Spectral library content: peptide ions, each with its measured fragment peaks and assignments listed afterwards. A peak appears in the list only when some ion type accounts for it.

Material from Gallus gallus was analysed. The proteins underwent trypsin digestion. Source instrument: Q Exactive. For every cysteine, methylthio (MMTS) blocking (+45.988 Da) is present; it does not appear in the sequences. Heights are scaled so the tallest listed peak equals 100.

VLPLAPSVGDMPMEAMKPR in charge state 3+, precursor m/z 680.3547
104.053	20	immonium M
175.117	18	y1
282.181	59	internal PLA
341.180	8	internal PSVG
379.235	3	internal PLAP
400.266	12	y3
429.179	4	internal PMEA
456.209	26	internal PSVGD
480.244	36	y8^2
531.307	11	y4
545.765	12	y9^2
565.334	3	internal PLAPSV
587.249	8	internal PSVGDM
609.637	5	y17^3
631.790	16	y11^2
724.836	16	y13^2
731.388	24	y6
764.361	7	y14-H2O^2
773.365	96	y14^2
808.883	36	y15^2
862.429	17	y7
913.951	9	y17^2
941.466	5	y8-H2O
959.479	100	y8
1090.521	29	y9
1205.547	12	y10
1262.569	47	y11
1361.636	10	y12
1448.668	15	y13
1545.719	17	y14
ID confidence: 0.99

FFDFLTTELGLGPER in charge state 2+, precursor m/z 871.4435
112.087	2	immonium R-NH3
120.081	99	immonium F
127.087	8	internal GP-CO
143.118	11	internal LG-CO
155.082	3	internal GP
171.113	3	internal LG
197.128	2	internal LT-H2O
215.138	3	internal LT
267.149	40	a2
295.144	18	b2
304.162	2	y2
376.186	8	internal DFL
384.187	4	y3-NH3
401.218	5	y3
410.171	63	b3
441.211	8	y4-NH3
458.236	24	y4
523.255	8	internal FDFL
571.322	7	y5
611.319	3	y6-NH3
628.342	30	y6
741.427	26	y7
971.515	38	y9
1054.544	4	y10-H2O
1072.564	100	y10
1185.649	39	y11
1332.716	18	y12
1447.740	33	y13
ID confidence: 0.99

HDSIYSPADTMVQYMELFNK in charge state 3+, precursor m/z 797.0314
101.071	24	immonium Q
104.053	42	immonium M
110.072	70	immonium H
120.081	65	immonium F
129.103	45	y1-H2O
130.085	50	y1-NH3
136.076	100	immonium Y
147.113	31	y1
253.094	14	b2
284.123	26	internal PAD
340.126	10	b3
343.156	7	b6-H2O^2
374.172	8	internal MEL
408.225	17	y3
435.196	10	b4-H2O
453.211	11	b4
521.308	17	y4
537.239	10	internal YMEL
544.240	23	b10^2
616.275	20	b5
650.350	14	y5
685.296	22	b6-H2O
703.305	43	b6
781.394	15	y6
944.449	26	y7
1055.478	19	y8-NH3
1072.506	17	y8
1087.465	32	b10
1171.575	25	y9
1218.506	19	b11
ID confidence: 0.99

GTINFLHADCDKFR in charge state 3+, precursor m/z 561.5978
110.071	100	immonium H
120.081	84	immonium F
131.082	32	a2
175.116	66	y1
254.149	14	b3-H2O
322.187	9	y2
375.200	17	internal INF
450.284	23	y3
488.283	15	internal INFL
510.215	8	y8-H2O^2
519.217	74	y8^2
575.758	18	y9^2
646.358	10	b6
649.295	17	y10^2
706.316	42	y11^2
714.306	15	y5
829.332	27	y6
900.370	66	y7
1037.428	44	y8
ID confidence: 0.99

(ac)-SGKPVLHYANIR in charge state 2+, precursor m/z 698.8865
110.072	17	immonium H
136.076	70	immonium Y
175.118	26	y1
186.123	52	internal GK
197.128	11	internal PV
297.156	12	b3-H2O
387.206	6	y6^2
412.220	3	b4
443.749	6	y7^2
473.285	5	y4
541.805	27	y9^2
636.349	17	y5
773.407	28	y6
886.488	18	y7
985.563	6	y8
1082.611	100	y9
ID confidence: 0.98

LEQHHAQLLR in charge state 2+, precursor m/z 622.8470
101.071	26	immonium Q
110.072	74	immonium H
158.093	17	y1-NH3
175.119	68	y1
209.104	9	internal HA
243.134	16	b2
369.225	21	y6^2
371.193	9	b3
401.288	5	y3
437.755	37	y7^2
493.274	38	y8-NH3^2
529.346	14	y4
557.301	14	y9-H2O^2
566.305	14	y9^2
600.383	61	y5
614.337	15	precursor-NH3^2
617.317	13	a5
645.311	7	b5
720.421	5	y6-NH3
737.442	100	y6
844.402	7	b7
874.500	41	y7
957.488	4	b8
ID confidence: 0.99